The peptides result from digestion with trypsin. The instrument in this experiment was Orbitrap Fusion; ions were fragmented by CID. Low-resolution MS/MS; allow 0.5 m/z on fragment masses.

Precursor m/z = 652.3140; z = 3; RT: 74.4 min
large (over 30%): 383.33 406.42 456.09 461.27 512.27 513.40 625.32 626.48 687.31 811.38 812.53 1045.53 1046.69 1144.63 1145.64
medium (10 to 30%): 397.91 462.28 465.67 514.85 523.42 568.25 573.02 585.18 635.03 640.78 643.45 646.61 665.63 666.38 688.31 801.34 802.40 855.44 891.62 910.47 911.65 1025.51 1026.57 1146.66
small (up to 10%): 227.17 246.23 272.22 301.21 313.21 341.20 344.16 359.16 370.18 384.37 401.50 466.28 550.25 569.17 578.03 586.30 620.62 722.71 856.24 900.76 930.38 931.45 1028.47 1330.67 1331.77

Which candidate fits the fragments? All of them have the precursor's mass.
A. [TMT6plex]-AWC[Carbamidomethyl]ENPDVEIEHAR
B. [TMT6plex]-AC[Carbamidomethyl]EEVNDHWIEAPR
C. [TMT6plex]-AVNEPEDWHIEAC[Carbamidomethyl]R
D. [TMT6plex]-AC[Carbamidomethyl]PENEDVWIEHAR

D fits best. Ion matches (b and y): 8 for A, 6 for B, 4 for C and 22 for D.

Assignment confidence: 99%
Fragment assignments: 246.23 is y2, 383.33 is y3, 512.27 is y4, 625.32 is y5, 313.21 is y5++, 811.38 is y6, 406.42 is y6++, 910.47 is y7, 456.09 is y7++, 1025.51 is y8, 578.03 is y9++, 635.03 is y10++, 301.21 is b1, 461.27 is b2, 687.31 is b4, 344.16 is b4++, 801.34 is b5, 930.38 is b6, 1045.53 is b7, 523.42 is b7++, 1144.63 is b8, 573.02 is b8++, 1330.67 is b9, 665.63 is b9++, 855.44 is b12++, 1028.47 is b7-NH3, 646.61 is parent-H2O+++, 384.37 is y3 M+1, 462.28 is b2 M+1, 626.48 is y5 M+1, 688.31 is b4 M+1, 1026.57 is y8 M+1, 1145.64 is b8 M+1, 1331.77 is b9 M+1